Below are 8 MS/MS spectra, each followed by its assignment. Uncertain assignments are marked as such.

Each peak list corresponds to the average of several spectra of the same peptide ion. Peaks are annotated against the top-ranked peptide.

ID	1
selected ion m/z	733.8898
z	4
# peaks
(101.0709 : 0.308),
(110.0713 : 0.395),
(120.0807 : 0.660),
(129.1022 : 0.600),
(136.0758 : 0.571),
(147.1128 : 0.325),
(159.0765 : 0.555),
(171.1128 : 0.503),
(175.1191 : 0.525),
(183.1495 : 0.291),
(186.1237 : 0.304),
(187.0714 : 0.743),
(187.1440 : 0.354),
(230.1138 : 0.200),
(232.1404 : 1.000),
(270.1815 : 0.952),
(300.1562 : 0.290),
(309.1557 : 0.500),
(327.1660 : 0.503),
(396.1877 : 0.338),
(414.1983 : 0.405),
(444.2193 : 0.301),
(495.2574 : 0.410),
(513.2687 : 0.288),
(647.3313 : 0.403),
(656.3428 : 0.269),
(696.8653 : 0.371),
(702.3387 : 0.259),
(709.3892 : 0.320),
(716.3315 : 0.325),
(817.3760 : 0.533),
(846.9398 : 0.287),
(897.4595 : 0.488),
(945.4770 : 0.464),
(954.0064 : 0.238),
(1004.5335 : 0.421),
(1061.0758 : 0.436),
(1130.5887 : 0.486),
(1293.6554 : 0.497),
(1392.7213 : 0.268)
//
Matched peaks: 175.1191 (y1), 232.1404 (y2), 444.2193 (y4), 716.3315 (y7), 817.3760 (y8), 945.4770 (y9), 1130.5887 (y11), 1293.6554 (y12), 647.3313 (y12(2+)), 1392.7213 (y13), 696.8653 (y13(2+)), 846.9398 (y16(2+)), 897.4595 (y17(2+)), 954.0064 (y18(2+)), 1004.5335 (y19(2+)), 1061.0758 (y20(2+)), 187.0714 (b2), 300.1562 (b3), 159.0765 (a2), 186.1237 (internal GK), 230.1138 (internal TQ), 309.1557 (internal PTQ-H2O), 327.1660 (internal PTQ), 414.1983 (internal PTQS), 513.2687 (internal PTQSV), 101.0709 (Q immonium), 136.0758 (Y immonium)
Best match: DAIPTQSVLTITSNVVYGKKTGNTPDGR
How sure: near certain
Molecular formula: C126H210N36O44
Stretches of unproven order: D1-A2, P4-V8, S13-V15, G18-K19, G22-T24, P25-D26

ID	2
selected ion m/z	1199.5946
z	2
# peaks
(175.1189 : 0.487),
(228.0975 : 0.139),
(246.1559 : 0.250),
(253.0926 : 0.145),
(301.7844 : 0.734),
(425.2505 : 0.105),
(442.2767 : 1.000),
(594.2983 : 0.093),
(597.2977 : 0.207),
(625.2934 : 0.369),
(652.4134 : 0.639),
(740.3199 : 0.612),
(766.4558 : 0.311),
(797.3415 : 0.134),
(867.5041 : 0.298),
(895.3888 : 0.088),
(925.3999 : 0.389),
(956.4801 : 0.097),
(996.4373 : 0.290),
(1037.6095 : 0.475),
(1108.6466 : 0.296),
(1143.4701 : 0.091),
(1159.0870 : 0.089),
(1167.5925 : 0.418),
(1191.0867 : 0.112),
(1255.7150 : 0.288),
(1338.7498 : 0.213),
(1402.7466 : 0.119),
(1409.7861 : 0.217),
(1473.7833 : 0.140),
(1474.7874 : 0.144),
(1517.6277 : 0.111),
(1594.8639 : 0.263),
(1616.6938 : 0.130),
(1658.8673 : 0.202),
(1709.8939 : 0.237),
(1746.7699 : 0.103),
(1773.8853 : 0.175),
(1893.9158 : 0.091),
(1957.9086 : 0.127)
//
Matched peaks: 175.1189 (y1), 246.1559 (y2), 442.2767 (y4), 652.4134 (y6), 766.4558 (y7), 867.5041 (y8), 1037.6095 (y10), 1108.6466 (y11), 1255.7150 (y12), 1402.7466 (y13), 1473.7833 (y14), 1658.8673 (y16), 1773.8853 (y17), 625.2934 (b6), 740.3199 (b7), 797.3415 (b8), 925.3999 (b9), 996.4373 (b10), 1143.4701 (b11), 1746.7699 (b17), 425.2505 (y4-NH3), 1338.7498 (y13-CH4SO), 1409.7861 (y14-CH4SO), 1594.8639 (y16-CH4SO), 1709.8939 (y17-CH4SO), 1893.9158 (y18-NH3), 228.0975 (b3-H2O), 597.2977 (a6), 1167.5925 (p-CH4SO(2+)), 1191.0867 (p-NH3(2+)), 253.0926 (internal HD), 1474.7874 (y14 13C)
Best match: ASSIEHDGQAM[+15.9949]FAGLTNPLPVAR
How sure: near certain
Molecular formula: C103H164N30O34S
Stretches of unproven order: A1-H6, G14-L15, P18-L19, P20-V21

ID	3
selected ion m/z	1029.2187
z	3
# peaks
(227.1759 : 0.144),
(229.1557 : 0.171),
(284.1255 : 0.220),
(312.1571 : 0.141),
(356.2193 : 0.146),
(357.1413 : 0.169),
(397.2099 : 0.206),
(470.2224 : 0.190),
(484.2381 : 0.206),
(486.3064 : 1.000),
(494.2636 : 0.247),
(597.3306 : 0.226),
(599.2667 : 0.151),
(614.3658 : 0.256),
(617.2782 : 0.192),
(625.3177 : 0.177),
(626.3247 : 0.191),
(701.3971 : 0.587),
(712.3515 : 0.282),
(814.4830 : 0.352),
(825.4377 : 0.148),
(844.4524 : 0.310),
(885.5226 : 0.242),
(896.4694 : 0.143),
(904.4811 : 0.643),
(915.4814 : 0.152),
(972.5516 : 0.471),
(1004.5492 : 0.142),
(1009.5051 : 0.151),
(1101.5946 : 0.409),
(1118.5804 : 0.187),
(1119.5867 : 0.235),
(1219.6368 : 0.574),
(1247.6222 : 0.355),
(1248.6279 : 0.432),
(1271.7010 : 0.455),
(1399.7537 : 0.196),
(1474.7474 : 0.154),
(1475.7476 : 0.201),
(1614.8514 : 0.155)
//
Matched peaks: 486.3064 (y4), 614.3658 (y5), 701.3971 (y6), 814.4830 (y7), 885.5226 (y8), 972.5516 (y9), 1101.5946 (y10), 1271.7010 (y12), 1399.7537 (y13), 1614.8514 (y15), 227.1759 (internal LI)
Best match: ASLPFISDELATLISQQGLESALSQPLTR
How sure: very likely
Molecular formula: C136H225N35O46
Stretches of unproven order: A1-I14, S15-Q16, G18-L19, P26-R29

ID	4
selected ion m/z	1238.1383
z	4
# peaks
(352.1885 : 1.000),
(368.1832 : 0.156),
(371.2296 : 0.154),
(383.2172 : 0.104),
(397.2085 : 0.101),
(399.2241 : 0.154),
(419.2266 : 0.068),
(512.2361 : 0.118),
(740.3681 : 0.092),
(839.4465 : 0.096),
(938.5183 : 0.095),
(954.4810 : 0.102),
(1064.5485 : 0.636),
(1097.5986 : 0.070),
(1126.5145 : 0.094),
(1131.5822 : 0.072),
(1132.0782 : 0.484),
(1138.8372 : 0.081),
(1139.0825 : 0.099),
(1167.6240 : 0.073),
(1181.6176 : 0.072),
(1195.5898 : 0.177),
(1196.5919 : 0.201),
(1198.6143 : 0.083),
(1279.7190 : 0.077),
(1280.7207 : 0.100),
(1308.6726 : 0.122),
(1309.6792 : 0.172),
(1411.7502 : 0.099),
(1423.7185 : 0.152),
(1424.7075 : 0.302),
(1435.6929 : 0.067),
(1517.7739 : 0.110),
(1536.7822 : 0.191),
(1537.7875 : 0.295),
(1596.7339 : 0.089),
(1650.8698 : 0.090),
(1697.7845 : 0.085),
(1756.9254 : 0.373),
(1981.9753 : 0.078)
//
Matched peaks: 419.2266 (y4), 1126.5145 (y10), 1424.7075 (y13), 1596.7339 (y15), 1697.7845 (y16), 1517.7739 (y43(3+)), 399.2241 (b4), 371.2296 (a4)
Best match: DIGLPGVADAHIVLTNLTSQIGREEPNKVTLTGDANLDMNSLFGSQK
How sure: toss-up

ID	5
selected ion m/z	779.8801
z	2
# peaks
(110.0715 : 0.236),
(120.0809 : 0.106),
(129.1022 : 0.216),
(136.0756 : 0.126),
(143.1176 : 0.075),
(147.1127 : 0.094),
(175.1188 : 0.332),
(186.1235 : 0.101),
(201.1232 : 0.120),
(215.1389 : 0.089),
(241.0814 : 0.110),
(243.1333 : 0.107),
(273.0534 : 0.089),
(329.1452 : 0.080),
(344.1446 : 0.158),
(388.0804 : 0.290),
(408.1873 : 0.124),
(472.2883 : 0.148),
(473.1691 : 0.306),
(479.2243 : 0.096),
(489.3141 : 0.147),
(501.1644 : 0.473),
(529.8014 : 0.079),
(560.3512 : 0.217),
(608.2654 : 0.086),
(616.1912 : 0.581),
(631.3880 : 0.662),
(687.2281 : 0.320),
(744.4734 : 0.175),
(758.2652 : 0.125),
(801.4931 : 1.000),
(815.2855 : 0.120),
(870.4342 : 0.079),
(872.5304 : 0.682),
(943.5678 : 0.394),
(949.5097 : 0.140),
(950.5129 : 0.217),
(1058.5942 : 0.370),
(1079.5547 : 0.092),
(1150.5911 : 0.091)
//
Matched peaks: 175.1188 (y1), 489.3141 (y4), 560.3512 (y5), 631.3880 (y6), 744.4734 (y7), 801.4931 (y8), 872.5304 (y9), 943.5678 (y10), 472.2883 (y10(2+)), 1058.5942 (y11), 529.8014 (y11(2+)), 273.0534 (b2), 388.0804 (b3), 501.1644 (b4), 616.1912 (b5), 687.2281 (b6), 758.2652 (b7), 815.2855 (b8), 473.1691 (a4), 344.1446 (internal DLD)
Best match: C[+39.9949]EDLDAAGIAASVKR
How sure: near certain
Stretches of unproven order: C1-E2, S12-K14

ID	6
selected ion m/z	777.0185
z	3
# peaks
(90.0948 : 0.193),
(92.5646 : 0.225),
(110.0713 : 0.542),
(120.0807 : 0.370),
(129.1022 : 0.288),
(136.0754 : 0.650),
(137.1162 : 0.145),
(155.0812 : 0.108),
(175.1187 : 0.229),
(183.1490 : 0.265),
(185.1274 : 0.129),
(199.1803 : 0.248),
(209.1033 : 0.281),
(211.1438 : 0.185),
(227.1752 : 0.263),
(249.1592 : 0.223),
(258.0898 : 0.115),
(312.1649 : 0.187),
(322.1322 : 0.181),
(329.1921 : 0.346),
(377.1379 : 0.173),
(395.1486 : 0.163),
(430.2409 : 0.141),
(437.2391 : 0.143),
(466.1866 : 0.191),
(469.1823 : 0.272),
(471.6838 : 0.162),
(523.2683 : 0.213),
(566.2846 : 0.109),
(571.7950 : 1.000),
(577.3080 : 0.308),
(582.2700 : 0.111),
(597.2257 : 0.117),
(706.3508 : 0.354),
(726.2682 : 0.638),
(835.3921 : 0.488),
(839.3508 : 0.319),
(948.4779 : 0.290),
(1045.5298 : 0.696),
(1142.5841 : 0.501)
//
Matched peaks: 175.1187 (y1), 329.1921 (y3), 430.2409 (y4), 577.3080 (y5), 706.3508 (y6), 835.3921 (y7), 948.4779 (y8), 1045.5298 (y9), 523.2683 (y9(2+)), 1142.5841 (y10), 571.7950 (y10(2+)), 258.0898 (b2), 395.1486 (b3), 466.1866 (b4), 597.2257 (b5), 726.2682 (b6), 839.3508 (b7), 471.6838 (b8(2+)), 312.1649 (y3-NH3), 377.1379 (b3-H2O), 155.0812 (internal PG), 183.1490 (internal PL-CO), 209.1033 (internal HA), 211.1438 (internal PL), 437.2391 (internal PPLE), 469.1823 (internal HAME), 566.2846 (internal PPLEE), 110.0713 (H immonium), 120.0807 (F immonium)
Best match: C[+57.0215]PHAMEICSSAPPLEEFTPGR
How sure: near certain
Molecular formula: C99H153N27O32S3
Stretches of unproven order: C1-P2, S9-A11, P19-G20

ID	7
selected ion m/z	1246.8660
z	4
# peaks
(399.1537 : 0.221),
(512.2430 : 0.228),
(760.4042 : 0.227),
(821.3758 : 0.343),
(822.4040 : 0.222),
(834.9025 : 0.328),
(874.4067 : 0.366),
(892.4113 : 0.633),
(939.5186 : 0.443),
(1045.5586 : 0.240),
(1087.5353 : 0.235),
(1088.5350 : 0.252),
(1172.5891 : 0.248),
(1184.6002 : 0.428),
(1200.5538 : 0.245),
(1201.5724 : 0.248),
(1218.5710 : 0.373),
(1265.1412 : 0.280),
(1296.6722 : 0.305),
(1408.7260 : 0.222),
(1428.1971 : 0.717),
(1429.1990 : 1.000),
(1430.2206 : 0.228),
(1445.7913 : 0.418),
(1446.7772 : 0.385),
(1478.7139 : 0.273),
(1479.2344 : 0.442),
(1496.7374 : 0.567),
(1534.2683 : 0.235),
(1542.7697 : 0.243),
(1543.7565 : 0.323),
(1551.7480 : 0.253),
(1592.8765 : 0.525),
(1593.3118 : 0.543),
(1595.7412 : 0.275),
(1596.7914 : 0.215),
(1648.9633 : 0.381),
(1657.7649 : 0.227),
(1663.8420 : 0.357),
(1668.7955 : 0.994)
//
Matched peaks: 939.5186 (y8), 1184.6002 (y10), 1668.7955 (y15), 834.9025 (y15(2+)), 1087.5353 (y20(2+)), 1172.5891 (y22(2+)), 1428.1971 (y27(2+)), 1478.7139 (y28(2+)), 821.3758 (b8), 892.4113 (b9), 1218.5710 (b13), 1534.2683 (y29-H2O(2+)), 512.2430 (b5-H2O), 874.4067 (b9-H2O), 1200.5538 (b13-H2O), 1201.5724 (b13-NH3), 399.1537 (internal PDDA), 1479.2344 (y28(2+) 13C)
Best match: ATTQQSGFAPAASPLASTIVQ[+0.9840]TPDDAIVAGFTSIPSQGDNMPAYHARPK
How sure: toss-up

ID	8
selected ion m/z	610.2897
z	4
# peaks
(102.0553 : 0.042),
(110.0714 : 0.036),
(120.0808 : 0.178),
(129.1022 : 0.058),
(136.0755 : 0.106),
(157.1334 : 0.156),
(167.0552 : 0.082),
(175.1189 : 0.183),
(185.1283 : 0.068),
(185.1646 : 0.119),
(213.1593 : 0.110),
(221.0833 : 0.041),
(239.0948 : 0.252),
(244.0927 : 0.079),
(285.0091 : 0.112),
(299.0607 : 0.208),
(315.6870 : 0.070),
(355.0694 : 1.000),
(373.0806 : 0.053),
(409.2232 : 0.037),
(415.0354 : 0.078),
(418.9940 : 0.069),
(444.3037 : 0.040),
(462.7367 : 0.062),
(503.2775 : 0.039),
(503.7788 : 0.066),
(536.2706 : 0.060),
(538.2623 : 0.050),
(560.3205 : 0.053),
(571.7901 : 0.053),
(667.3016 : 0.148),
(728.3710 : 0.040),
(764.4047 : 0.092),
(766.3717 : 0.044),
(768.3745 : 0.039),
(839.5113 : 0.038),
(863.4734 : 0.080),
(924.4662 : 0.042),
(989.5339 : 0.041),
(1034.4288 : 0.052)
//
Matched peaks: 175.1189 (y1), 409.2232 (y3), 538.2623 (y4), 667.3016 (y5), 766.3717 (y6), 768.3745 (b6), 924.4662 (b8), 462.7367 (b8(2+)), 536.2706 (b9(2+)), 571.7901 (b10(2+)), 102.0553 (E immonium), 110.0714 (H immonium), 120.0808 (F immonium), 136.0755 (Y immonium)
Best match: DHRPYVVGFAAETNN[+0.9840]VEEYAR
How sure: toss-up
Next best: DHRPYVVGFAAETN[+0.9840]NVEEYAR [toss-up]
The fragments leave the site open.

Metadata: Sample species: Escherichia coli. Fragmentation = HCD.